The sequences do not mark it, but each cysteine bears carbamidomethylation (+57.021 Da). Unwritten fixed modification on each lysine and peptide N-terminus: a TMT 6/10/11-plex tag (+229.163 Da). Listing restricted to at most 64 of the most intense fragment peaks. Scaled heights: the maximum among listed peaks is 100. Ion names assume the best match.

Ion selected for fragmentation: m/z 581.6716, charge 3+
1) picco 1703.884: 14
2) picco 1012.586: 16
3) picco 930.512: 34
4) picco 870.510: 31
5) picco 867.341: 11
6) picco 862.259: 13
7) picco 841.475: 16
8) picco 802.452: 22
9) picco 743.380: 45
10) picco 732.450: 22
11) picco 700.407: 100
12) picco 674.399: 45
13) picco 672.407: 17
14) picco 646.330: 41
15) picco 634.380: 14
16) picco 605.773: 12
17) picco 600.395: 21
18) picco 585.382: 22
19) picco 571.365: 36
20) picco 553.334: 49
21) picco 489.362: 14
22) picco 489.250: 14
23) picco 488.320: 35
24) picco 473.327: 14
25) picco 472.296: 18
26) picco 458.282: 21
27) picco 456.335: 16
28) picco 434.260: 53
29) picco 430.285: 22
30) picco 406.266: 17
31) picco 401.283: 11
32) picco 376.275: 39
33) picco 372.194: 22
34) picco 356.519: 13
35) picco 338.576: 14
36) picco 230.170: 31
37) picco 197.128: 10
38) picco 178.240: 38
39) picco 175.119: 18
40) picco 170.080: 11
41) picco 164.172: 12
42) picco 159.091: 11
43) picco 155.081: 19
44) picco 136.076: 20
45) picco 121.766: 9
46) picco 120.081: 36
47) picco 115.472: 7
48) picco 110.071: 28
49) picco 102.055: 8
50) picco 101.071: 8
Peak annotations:
- 101.071: immonium Q
- 102.055: immonium E
- 159.091: immonium W
- 175.119: y1
- 230.170: intact tag
- 401.283: y3
- 430.285: a2
- 458.282: b2
- 488.320: y4
- 571.365: b3
- 672.407: a4
- 674.399: y5
- 700.407: b4
- 802.452: y6
- 870.510: b6
- 930.512: y8
Proposed peptide: DILEIGAQWSILR, 0.99
Mods: only the fixed ones
Formula: C77[13C]4H132N19[15N]O22
Precursor error: +0.0 ppm
From protein: 26S proteasome non-ATPase regulatory subunit 8 (PSMD8, A0ABI8AHL7)
Position in protein: 147-159
Organism: Felis catus
Neutral mass: 1741.993 Da
Order taken from the database: D1-I2

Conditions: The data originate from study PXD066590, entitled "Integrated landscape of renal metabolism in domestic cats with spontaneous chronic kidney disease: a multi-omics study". This sample is of Felis catus origin. Experimental condition: material: kidney medulla. The digesting enzyme was trypsin. Spectra from Orbitrap Fusion Lumos.